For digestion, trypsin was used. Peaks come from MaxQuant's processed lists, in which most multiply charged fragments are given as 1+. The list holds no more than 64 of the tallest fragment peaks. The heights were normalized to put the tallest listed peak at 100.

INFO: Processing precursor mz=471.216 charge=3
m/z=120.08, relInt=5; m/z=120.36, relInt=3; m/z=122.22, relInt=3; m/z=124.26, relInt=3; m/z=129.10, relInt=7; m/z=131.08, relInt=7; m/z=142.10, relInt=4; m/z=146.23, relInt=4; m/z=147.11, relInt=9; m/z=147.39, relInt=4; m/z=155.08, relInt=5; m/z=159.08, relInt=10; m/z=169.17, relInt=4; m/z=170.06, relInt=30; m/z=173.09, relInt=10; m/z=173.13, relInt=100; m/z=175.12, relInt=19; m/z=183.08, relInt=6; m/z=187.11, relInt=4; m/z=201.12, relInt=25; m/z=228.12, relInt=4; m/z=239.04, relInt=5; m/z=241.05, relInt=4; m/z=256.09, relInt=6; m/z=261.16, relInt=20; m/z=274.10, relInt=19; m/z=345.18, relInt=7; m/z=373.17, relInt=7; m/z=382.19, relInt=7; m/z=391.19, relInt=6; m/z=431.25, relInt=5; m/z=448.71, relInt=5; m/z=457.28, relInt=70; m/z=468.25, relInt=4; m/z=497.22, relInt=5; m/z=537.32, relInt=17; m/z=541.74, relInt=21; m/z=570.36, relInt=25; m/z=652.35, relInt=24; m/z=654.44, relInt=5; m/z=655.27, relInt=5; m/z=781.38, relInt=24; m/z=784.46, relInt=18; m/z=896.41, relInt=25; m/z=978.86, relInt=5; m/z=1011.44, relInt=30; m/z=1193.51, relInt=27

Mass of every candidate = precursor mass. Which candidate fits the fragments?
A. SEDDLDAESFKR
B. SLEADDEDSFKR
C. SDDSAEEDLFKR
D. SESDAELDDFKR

SLEADDEDSFKR, labeled B. Ion types: b and y; matched: 2 for A, 10 for B, 1 for C and 1 for D.

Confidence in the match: near certain, 99%
Ions assigned: 173.13 a2; 1011.44 y8; 1193.51 y10-H2O; 896.41 y7; 201.12 b2; 781.38 y6; 652.35 y5; 541.74 y9++; 175.12 y1; 537.32 y4; 382.19 y6-H2O++; 391.19 y6++; 120.08 immonium F; 448.71 y7++; 497.22 y8-H2O++